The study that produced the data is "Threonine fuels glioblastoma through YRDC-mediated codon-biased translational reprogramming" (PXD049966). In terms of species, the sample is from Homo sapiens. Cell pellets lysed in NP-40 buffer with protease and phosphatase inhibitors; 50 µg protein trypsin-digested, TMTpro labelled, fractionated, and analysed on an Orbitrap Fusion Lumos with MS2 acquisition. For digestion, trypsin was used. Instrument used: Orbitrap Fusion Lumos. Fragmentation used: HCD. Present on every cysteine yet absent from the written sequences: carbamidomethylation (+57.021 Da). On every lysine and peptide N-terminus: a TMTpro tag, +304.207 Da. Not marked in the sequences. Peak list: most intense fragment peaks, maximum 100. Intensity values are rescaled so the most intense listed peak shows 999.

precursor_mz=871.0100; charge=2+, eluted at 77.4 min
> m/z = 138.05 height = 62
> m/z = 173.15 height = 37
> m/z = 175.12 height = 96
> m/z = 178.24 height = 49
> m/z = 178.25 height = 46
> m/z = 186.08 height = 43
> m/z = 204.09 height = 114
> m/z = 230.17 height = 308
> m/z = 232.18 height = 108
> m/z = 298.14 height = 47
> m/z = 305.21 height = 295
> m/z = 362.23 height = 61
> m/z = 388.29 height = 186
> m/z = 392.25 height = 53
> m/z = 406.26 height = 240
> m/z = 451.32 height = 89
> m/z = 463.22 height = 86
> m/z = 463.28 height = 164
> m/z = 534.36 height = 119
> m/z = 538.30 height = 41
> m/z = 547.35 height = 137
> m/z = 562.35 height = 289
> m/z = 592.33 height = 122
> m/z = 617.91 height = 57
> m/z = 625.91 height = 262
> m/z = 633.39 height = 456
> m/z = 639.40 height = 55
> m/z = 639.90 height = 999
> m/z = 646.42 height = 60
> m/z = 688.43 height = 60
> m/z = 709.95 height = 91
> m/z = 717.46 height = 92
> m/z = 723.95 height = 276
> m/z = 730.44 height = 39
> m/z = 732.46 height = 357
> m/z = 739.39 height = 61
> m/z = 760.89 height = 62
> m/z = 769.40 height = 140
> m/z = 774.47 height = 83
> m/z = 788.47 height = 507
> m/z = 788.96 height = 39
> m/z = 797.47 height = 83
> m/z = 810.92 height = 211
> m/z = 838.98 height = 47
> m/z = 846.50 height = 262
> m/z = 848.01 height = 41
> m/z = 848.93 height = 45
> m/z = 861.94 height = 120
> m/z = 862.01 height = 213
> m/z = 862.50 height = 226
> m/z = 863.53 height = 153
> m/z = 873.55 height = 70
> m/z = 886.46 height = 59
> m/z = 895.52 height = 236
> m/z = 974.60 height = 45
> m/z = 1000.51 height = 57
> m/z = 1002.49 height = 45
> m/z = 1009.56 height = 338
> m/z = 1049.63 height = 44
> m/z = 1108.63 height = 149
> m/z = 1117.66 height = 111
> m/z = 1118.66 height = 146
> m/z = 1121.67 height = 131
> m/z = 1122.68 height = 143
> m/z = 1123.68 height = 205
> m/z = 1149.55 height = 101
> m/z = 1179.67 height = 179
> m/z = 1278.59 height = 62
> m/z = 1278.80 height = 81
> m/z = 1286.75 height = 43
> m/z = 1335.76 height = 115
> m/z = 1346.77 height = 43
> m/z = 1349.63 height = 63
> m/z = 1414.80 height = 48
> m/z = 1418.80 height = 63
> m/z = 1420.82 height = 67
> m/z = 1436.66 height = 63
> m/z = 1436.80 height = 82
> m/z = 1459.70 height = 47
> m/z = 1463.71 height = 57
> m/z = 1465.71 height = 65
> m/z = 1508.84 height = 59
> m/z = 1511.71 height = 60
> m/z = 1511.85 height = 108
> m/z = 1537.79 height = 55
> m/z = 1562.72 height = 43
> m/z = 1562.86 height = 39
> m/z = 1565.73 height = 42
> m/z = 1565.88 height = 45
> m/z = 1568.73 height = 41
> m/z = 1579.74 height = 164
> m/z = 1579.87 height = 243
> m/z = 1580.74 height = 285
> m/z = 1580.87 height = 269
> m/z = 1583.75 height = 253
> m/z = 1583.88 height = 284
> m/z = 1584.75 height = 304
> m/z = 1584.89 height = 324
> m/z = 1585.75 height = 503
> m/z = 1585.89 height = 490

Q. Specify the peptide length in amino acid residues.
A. 11 residues.

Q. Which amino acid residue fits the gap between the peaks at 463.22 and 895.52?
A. Gap 432.30: lysine (K) with a TMTpro tag, residue mass 432.30.

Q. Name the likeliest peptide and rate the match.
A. TGVAVNKPAEF, 99%

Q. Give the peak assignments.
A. b7++ = 639.90 | b10++ = 788.47 | b4 = 633.39 | b5 = 732.46 | y6 = 1009.56 | tag ion = 305.21 | b3 = 562.35 | b9++ = 723.95 | b6 = 846.50 | b1 = 406.26 | y5 = 895.52 | precursor-NH3++ = 862.50 | precursor-H2O++ = 862.01 | y8 = 1179.67 | b2 = 463.28 | y7 = 1108.63 | a3 = 534.36 | y10 = 1335.76 | internal AVNK = 717.46 | y4 = 463.22 | b7 = 1278.80 | internal VNK = 646.42 | b8++ = 688.43 | internal PAE = 298.14 | internal KPAE = 730.44

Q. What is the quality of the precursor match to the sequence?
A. m/z calculated: 871.0106. Resulting error: -0.7 ppm.

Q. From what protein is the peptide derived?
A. Filamin-A (FLNA, P21333), residues 685 to 695.

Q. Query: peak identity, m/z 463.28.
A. The annotation at m/z 463.28 is b2, which stands for the first 2 residues (TG), charge 1+.